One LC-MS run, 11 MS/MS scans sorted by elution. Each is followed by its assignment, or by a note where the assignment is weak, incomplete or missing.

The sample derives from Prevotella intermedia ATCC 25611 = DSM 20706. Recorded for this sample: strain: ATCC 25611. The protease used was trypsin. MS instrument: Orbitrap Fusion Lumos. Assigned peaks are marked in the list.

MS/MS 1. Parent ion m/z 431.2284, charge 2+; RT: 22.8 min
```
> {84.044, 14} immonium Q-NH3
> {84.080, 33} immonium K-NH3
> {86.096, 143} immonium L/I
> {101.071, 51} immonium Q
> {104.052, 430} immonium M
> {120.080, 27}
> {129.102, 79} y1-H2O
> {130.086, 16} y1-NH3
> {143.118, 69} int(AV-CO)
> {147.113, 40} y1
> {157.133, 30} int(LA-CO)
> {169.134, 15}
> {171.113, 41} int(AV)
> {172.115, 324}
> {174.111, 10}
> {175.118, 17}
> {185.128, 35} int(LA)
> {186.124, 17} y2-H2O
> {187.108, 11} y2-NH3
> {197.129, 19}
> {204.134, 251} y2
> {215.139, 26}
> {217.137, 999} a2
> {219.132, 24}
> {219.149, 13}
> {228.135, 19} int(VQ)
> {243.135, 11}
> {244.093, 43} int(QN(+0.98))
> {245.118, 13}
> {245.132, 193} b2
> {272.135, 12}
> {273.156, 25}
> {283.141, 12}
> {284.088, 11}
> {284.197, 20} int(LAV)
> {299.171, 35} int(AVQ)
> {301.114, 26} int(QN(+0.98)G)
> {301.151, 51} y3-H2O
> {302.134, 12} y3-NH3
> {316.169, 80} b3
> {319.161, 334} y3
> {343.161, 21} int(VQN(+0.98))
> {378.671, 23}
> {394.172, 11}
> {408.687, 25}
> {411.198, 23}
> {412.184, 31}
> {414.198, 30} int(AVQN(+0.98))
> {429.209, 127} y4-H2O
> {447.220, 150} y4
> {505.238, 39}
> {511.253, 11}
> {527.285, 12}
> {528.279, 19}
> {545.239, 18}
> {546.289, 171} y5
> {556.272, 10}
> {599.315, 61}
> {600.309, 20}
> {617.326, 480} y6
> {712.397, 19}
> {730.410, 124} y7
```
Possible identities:
  MLAVQN(+0.98)GK (firm)

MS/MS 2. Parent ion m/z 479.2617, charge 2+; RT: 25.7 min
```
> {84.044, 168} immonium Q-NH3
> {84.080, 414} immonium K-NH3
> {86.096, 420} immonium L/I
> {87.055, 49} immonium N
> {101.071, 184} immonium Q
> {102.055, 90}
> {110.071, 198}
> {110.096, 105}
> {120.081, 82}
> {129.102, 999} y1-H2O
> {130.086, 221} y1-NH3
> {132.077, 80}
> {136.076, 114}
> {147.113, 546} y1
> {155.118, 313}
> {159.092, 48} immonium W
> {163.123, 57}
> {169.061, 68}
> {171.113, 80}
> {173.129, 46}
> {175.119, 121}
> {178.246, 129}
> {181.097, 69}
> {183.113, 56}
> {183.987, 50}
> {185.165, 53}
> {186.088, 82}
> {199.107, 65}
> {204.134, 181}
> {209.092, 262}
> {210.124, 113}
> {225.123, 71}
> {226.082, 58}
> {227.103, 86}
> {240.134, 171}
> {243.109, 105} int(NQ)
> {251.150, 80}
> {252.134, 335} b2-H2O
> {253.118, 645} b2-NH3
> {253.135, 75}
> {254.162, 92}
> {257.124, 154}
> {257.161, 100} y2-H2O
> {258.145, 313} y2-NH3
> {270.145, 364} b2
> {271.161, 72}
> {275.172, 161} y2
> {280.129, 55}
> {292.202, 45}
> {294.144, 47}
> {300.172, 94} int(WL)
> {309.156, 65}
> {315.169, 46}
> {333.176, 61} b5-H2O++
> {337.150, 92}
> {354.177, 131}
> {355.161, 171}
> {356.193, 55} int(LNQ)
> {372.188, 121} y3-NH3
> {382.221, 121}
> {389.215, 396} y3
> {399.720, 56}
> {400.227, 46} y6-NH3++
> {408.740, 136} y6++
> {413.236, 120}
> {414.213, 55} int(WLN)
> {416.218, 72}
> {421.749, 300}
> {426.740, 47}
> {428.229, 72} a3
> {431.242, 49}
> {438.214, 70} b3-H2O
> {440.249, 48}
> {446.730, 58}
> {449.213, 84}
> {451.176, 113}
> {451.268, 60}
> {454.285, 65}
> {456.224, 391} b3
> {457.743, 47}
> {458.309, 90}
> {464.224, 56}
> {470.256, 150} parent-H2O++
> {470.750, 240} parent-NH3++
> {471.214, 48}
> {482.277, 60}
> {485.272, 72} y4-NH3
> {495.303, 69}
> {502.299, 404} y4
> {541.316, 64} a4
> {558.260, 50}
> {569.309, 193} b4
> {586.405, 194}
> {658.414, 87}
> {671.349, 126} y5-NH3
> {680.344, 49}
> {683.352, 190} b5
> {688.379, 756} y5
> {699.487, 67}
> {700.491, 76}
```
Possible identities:
  (+26.02)-DKWLNQK (good)

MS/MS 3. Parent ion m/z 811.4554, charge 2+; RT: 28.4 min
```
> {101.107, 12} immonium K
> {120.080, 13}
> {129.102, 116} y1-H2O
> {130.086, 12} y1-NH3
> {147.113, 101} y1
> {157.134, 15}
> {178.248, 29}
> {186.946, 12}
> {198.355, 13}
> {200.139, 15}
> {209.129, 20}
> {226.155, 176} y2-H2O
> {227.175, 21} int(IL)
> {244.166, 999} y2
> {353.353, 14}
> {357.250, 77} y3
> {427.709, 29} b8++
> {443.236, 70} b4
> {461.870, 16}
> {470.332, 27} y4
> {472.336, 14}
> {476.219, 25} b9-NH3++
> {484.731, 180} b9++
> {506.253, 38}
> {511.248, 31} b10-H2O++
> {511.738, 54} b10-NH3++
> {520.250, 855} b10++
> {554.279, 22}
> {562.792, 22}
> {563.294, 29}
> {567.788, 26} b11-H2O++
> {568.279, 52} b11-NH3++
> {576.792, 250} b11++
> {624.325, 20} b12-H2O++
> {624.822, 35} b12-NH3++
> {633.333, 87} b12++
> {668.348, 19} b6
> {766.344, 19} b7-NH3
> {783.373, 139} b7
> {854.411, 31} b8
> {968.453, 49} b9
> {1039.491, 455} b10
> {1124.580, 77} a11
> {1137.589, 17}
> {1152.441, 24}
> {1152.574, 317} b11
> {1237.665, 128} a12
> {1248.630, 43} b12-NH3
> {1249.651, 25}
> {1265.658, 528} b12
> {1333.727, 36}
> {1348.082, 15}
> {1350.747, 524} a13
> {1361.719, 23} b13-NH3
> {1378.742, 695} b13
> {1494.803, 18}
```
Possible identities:
  RTGQPQDANAILIPK (firm)

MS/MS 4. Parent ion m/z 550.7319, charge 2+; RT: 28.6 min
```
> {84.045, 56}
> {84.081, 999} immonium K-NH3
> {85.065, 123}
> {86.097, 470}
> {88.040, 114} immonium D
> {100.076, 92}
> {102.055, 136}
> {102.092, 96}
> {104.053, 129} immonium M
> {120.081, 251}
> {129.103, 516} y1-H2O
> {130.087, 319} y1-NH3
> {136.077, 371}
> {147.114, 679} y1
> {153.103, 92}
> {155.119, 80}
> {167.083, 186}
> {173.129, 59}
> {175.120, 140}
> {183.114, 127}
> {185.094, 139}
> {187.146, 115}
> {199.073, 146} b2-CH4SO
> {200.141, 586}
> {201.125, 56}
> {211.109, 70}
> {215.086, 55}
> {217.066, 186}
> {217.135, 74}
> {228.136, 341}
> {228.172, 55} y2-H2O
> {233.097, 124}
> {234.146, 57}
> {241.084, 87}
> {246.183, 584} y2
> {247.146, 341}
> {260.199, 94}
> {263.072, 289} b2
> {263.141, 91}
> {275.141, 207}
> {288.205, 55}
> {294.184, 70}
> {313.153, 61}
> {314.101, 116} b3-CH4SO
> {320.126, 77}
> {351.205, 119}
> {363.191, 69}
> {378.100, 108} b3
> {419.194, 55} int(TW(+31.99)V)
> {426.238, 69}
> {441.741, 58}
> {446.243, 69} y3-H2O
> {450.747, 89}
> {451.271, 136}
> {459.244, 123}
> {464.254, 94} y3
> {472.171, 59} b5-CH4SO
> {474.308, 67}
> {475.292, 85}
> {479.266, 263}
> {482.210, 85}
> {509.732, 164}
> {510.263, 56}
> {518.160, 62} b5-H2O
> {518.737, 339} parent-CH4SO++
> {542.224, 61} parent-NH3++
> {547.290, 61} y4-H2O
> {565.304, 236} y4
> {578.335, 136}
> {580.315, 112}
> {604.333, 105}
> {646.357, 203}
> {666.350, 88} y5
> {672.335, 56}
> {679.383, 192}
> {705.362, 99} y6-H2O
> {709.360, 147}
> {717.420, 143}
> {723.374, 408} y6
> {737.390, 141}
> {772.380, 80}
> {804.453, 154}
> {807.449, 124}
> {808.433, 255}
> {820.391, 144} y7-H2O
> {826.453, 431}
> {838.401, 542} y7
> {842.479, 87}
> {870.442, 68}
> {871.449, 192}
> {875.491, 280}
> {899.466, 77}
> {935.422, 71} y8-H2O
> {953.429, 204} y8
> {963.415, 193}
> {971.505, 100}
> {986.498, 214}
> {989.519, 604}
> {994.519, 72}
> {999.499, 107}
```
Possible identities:
  M(+15.99)DDGTTW(+31.99)VK (good)

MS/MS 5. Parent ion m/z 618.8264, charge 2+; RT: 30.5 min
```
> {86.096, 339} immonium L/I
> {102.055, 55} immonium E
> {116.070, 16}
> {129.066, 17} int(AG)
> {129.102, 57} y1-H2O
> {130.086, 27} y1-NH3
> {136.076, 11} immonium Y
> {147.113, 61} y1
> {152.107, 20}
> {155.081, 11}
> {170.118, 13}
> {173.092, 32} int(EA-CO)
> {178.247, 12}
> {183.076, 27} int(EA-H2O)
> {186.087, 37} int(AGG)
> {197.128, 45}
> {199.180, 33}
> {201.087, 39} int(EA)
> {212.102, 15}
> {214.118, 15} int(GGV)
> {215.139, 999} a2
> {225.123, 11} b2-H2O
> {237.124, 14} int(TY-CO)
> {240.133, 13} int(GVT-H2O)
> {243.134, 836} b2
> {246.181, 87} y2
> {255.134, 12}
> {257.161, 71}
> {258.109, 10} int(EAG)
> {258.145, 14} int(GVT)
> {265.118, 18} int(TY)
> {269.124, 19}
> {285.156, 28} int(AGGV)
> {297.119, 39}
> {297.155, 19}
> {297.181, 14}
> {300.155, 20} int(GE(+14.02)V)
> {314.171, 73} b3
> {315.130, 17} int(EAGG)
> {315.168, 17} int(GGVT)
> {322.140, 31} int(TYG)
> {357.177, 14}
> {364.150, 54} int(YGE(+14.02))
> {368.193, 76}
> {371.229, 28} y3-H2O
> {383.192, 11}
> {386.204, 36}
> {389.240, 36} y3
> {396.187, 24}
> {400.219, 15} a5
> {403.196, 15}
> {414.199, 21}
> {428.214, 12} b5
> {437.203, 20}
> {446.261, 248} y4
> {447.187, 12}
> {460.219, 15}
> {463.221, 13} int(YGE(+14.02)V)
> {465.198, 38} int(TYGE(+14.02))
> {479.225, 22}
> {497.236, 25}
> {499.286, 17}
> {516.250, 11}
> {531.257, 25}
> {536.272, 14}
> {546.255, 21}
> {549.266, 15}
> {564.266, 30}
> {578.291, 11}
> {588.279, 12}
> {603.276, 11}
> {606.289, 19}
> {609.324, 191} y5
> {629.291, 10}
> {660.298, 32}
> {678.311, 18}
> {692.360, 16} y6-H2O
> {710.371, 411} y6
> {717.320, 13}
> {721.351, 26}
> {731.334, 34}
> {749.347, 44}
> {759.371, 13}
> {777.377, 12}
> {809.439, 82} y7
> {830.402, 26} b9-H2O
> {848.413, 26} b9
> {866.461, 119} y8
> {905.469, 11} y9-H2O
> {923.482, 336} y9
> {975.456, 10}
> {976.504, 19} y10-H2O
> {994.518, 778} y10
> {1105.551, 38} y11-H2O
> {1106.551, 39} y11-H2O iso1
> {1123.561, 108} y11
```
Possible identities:
  LEAGGVTYGE(+14.02)VK (good)

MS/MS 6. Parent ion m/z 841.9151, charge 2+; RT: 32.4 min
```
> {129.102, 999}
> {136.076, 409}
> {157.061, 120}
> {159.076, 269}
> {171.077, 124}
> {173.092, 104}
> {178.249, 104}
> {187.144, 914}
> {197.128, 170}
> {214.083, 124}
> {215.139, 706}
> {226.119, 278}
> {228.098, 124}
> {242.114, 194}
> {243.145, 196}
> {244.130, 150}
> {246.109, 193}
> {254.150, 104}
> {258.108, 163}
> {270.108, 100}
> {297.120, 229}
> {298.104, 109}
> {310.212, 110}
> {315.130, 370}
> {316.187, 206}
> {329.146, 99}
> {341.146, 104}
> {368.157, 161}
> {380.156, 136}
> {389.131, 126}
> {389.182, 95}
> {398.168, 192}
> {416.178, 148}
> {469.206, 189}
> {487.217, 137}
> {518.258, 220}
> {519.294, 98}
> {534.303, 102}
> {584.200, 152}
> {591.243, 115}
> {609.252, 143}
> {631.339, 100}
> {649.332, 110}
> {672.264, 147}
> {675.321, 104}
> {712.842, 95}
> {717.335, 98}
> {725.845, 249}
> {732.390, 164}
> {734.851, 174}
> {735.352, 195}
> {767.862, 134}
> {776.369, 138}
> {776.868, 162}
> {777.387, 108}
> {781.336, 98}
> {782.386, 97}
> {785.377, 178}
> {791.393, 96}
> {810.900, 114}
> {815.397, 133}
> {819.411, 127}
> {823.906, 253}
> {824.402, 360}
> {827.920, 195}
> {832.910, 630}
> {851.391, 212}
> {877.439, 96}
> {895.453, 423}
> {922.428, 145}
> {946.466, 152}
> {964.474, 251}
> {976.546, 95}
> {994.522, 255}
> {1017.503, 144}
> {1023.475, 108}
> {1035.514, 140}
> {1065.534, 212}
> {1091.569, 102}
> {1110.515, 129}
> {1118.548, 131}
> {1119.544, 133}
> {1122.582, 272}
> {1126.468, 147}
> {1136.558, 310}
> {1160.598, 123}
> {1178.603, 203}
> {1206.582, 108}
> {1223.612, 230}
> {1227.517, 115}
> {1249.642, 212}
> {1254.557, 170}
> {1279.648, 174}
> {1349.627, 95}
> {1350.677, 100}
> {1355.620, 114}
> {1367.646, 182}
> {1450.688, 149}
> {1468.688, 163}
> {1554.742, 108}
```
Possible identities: unassigned

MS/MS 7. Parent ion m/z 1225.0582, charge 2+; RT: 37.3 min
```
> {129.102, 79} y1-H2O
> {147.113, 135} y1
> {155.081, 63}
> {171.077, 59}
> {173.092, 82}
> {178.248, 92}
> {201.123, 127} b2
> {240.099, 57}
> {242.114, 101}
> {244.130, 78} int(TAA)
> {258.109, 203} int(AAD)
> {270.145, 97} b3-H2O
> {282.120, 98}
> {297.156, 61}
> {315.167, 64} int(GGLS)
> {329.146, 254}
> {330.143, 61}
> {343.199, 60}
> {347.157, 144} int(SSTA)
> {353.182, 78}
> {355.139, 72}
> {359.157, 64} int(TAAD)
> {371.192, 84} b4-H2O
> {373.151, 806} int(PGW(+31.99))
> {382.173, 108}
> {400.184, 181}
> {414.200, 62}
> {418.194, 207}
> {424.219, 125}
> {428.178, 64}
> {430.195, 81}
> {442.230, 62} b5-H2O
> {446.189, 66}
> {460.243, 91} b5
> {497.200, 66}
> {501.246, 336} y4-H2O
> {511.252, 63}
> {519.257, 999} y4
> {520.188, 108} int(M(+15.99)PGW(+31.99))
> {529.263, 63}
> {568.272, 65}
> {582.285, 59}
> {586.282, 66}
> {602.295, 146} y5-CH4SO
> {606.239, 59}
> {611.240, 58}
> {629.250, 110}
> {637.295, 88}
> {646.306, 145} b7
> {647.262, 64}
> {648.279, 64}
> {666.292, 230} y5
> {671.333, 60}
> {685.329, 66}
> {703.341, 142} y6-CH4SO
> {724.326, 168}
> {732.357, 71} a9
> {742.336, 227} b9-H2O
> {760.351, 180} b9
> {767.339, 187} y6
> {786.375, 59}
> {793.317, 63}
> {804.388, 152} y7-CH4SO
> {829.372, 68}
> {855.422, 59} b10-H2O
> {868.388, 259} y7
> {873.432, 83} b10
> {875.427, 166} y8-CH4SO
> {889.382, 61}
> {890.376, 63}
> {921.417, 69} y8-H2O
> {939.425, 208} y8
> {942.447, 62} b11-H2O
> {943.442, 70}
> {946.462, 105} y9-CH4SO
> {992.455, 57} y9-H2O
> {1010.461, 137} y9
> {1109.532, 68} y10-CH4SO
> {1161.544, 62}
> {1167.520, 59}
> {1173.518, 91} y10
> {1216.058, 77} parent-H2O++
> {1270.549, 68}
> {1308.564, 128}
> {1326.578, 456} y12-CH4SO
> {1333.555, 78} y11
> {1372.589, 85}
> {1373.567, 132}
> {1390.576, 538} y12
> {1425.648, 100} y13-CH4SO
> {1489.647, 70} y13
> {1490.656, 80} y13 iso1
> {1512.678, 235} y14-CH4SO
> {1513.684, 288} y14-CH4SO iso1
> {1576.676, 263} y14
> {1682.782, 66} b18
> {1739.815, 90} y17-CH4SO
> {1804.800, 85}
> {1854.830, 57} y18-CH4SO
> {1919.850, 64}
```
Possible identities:
  ISSTAADGGLSVGC(+57.02)YAATTM(+15.99)PGW(+31.99)K (good)

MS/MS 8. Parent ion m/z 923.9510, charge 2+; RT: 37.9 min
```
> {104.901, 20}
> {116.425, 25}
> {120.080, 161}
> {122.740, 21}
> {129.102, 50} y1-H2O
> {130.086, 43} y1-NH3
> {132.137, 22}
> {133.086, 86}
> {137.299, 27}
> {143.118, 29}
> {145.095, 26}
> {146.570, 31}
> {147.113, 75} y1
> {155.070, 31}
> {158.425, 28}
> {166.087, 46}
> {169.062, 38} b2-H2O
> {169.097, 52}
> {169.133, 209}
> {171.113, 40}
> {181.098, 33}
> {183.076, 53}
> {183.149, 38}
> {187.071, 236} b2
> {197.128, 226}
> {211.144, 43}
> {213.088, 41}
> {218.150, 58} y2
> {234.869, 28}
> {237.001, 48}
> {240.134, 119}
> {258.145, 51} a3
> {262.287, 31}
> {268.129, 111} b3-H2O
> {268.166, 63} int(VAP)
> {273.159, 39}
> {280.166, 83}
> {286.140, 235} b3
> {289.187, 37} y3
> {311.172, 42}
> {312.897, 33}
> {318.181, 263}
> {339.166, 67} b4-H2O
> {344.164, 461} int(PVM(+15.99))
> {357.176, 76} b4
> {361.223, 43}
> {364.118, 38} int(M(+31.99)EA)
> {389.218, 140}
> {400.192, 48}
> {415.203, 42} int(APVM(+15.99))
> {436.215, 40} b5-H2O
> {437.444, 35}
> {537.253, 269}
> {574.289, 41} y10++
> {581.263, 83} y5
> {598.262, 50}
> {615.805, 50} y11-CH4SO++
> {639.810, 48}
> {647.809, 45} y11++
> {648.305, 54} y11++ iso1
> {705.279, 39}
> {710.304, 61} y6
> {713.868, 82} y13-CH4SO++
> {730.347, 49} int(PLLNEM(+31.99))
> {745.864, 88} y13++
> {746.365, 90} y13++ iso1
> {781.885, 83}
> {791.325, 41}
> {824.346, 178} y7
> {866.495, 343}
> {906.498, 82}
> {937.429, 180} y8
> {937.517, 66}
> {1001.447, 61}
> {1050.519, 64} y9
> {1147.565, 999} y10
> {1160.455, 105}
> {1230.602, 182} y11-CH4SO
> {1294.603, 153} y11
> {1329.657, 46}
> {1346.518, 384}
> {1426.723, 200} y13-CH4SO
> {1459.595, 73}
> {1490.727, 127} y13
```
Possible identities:
  EGVAPVM(+15.99)PLLNEM(+31.99)EAAK (good)

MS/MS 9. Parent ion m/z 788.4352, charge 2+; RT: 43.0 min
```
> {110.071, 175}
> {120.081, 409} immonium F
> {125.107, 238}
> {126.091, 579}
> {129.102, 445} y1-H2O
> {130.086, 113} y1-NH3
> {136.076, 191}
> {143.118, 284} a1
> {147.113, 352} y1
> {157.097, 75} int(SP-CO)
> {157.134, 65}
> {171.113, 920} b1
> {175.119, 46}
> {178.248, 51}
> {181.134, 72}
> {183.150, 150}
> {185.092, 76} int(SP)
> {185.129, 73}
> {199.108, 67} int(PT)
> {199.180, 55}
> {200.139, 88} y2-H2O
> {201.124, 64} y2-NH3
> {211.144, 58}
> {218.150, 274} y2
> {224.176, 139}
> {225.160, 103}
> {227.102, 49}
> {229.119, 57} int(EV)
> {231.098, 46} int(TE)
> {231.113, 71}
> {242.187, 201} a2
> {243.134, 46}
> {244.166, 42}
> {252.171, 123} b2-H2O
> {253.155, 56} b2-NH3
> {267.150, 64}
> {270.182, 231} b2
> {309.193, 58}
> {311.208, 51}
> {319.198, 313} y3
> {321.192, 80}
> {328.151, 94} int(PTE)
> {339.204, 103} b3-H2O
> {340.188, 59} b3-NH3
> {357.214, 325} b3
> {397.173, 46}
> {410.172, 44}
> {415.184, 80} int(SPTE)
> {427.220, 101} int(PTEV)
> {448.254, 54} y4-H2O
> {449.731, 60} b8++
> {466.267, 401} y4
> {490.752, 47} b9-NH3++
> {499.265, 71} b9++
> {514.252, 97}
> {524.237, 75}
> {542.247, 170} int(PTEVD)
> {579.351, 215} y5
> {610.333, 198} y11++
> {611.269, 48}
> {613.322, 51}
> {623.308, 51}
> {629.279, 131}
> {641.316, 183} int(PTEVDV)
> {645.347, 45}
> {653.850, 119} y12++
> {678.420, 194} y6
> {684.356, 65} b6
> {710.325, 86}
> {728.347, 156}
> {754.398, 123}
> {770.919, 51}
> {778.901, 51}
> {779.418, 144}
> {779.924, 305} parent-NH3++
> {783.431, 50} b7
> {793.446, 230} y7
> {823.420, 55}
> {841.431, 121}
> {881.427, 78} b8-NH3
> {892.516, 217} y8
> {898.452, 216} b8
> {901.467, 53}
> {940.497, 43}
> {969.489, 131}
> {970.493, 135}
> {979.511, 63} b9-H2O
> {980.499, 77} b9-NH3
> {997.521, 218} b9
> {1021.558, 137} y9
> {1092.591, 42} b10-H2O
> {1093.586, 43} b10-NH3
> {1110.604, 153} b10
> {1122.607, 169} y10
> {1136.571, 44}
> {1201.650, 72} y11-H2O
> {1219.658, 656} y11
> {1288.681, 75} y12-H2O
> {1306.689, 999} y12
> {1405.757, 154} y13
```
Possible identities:
  (+42.01)-KVSPTEVDVIFTAK (good)

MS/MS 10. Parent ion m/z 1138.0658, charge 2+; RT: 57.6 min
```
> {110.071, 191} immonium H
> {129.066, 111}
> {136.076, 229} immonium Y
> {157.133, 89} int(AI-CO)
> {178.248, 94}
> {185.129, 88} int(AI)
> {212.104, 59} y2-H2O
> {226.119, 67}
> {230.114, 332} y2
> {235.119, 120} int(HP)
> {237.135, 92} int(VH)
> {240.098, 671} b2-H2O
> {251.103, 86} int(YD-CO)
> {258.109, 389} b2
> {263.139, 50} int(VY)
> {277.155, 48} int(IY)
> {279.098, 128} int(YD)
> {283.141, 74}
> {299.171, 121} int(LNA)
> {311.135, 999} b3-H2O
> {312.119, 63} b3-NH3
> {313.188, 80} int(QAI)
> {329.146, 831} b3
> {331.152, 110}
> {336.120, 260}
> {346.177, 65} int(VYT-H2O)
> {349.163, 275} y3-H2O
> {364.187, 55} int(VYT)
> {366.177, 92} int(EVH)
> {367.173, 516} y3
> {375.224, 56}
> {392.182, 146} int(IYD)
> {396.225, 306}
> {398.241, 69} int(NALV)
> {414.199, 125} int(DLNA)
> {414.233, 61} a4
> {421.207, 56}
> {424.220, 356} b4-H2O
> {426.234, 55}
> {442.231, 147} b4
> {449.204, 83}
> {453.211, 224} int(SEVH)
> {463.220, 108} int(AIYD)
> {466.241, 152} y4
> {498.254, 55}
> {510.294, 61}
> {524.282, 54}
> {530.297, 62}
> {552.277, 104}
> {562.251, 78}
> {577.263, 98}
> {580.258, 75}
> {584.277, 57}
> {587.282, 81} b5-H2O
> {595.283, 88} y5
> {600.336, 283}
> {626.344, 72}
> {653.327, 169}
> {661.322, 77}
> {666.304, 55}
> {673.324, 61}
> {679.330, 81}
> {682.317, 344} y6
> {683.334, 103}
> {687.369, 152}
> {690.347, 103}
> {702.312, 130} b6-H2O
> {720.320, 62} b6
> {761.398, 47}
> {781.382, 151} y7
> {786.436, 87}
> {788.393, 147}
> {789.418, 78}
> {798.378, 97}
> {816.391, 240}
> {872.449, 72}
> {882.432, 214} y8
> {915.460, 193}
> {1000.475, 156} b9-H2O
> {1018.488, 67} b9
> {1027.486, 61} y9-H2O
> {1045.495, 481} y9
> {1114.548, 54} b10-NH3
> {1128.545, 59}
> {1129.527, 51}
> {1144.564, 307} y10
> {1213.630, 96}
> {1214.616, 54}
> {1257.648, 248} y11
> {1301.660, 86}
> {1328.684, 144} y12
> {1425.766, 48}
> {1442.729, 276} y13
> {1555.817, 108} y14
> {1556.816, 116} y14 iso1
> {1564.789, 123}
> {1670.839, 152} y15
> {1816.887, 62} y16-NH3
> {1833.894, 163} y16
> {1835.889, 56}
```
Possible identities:
  EQAIYDLNALVYTVSEVHPN (firm)

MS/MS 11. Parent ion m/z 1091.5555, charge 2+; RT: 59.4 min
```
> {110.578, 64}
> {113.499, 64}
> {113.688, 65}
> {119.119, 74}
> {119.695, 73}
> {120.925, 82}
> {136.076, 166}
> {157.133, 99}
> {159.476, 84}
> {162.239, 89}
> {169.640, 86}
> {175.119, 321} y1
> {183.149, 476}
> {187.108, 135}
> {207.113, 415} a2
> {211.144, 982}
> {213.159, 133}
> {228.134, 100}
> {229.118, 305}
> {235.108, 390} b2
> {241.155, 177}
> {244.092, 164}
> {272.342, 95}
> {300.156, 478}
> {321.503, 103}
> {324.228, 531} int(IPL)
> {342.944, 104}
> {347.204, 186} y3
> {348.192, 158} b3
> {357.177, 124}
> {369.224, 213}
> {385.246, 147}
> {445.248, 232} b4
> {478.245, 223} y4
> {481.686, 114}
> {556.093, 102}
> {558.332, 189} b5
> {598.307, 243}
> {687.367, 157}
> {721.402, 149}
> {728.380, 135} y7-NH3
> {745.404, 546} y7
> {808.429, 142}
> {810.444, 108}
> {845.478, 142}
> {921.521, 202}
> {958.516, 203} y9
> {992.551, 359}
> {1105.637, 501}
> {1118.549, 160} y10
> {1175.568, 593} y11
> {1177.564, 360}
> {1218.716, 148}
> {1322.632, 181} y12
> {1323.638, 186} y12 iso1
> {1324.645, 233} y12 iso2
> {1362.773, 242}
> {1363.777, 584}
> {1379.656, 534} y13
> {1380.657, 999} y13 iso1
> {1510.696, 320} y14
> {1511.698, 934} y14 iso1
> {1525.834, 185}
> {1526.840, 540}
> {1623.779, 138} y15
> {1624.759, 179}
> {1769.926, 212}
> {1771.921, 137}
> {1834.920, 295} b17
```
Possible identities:
  SFIPLIMGFGC(+57.02)NVPAVMATR at M+1 (firm)